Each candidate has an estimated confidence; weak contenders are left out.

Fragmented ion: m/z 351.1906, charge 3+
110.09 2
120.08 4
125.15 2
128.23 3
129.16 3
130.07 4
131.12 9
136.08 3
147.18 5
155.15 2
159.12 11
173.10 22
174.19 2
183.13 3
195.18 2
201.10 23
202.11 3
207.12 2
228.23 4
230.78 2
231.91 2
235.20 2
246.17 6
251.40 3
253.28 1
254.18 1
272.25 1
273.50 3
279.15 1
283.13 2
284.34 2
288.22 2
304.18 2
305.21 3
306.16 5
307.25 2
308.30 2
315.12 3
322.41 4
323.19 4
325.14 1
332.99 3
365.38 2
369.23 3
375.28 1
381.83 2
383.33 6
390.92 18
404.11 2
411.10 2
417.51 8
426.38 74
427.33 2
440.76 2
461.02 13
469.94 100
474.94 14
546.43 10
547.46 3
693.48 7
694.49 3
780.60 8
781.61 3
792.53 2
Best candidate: ISASFYHVK, very high
PTMs: none | Calculated monoisotopic mass: 1050.5498 Da | Error: +0.1 ppm | Matched intensity: 72% | Bonds covered: 8 of 8 | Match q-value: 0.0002 | From protein: Eukaryotic translation initiation factor 3 subunit B (EIF3B, A0AC11BS33) | Protein positions: 561-569 | Measured neutral mass: 1050.550 Da | Stretches of unproven order: none
Matched peaks: y_8++ at 469.94, y_7++ at 426.38, b_2+ at 201.10, a_2+ at 173.10, y_6++ at 390.92, y_8-H2O++ at 461.02, y_4+ at 546.43, y_6+ at 780.60, y_7-H2O++ at 417.51, y_5+ at 693.48, y_2+ at 246.17, y_3+ at 383.33, y_1+ at 147.18, F immonium at 120.08, y_2-H2O+ at 228.23, y_1-H2O+ at 129.16, y_5+ 13C at 694.49, y_4+ 13C at 547.46, y_6+ 13C at 781.61, Y immonium at 136.08, y_6-H2O++ at 381.83

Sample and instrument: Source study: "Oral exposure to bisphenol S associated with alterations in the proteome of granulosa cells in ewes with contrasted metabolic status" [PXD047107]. Organism(s): Ovis aries. Experimental condition: strain: Ile-de-France; material: granulosa cells from preovulatory follicles; fraction: gel band 1. The sample was digested using trypsin. Instrument: LTQ Orbitrap Velos. MS2 resolution: low (0.5 m/z tolerance).